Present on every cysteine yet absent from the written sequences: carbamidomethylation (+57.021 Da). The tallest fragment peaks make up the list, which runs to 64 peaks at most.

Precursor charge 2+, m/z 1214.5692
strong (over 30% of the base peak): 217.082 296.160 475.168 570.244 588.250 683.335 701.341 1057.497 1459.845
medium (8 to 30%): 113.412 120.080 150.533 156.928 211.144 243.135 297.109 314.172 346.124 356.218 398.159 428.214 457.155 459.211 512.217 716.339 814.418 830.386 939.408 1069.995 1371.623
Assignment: LSEEEILENPDLFLTSEATDY [0.90]
Modified residues: none | Precursor mass error: +0.9 ppm | Intensity explained: 56% | Cleavages seen: 7 of 20 | From protein: Reticulocalbin-2 (RCN2, Q14257) | Protein positions: 283-303 | Organism: Homo sapiens | Neutral mass: 2427.124 Da | Order not shown by the fragments: L1-E4, E8-N9, P10-A18, D20-Y21
Interpreted peaks: 588.25 = b5 | 701.34 = b6 | 683.34 = b6-H2O | 475.17 = internal SEEE | 217.08 = internal SE | 1057.50 = b9 | 570.24 = b5-H2O | 814.42 = b7 | 1371.62 = y12 | 459.21 = b4 | 346.12 = internal SEE | 297.11 = y2 | 243.14 = internal EI | 398.16 = y3 | 120.08 = imm. F | 356.22 = internal EIL

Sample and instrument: This one is from Homo sapiens. Proteins were cut into peptides with trypsin. Mass spectrometer: Orbitrap Eclipse.